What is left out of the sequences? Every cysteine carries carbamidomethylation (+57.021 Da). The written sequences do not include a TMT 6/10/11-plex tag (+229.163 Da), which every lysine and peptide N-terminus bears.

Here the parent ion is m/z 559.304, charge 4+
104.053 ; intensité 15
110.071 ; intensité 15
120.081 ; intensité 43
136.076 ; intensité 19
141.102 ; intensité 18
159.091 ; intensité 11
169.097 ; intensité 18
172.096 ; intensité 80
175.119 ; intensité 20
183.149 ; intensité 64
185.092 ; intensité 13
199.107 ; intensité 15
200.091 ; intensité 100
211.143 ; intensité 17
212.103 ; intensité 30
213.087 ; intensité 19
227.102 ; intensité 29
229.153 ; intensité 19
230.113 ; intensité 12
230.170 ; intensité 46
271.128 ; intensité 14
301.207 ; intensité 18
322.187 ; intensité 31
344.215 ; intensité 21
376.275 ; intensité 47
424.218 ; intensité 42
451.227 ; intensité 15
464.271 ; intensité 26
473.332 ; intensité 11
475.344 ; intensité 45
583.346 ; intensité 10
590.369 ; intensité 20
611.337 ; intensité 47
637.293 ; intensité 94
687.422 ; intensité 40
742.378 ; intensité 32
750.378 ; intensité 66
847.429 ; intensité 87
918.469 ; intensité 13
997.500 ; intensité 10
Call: AYFMPASPNPELPDVK [99%]
Monoisotopic mass: 2233.1859 Da | Termini: one end was not made by the enzyme
Peak labels:
* 104.053 = immonium M
* 120.081 = immonium F
* 136.076 = immonium Y
* 230.170 = cleaved tag
* 301.207 = b1
* 344.215 = y4++
* 376.275 = y1
* 464.271 = b2
* 475.344 = y2
* 583.346 = a3
* 590.369 = y3
* 611.337 = b3
* 687.422 = y4
* 742.378 = b4
* 997.500 = b7

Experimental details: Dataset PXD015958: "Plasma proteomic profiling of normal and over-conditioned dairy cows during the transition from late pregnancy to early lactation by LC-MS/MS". This sample is of Bos taurus origin. Conditions of this sample: strain: Holstein; material: blood plasma. The enzyme used for digestion was trypsin. Data acquired on Q Exactive Plus.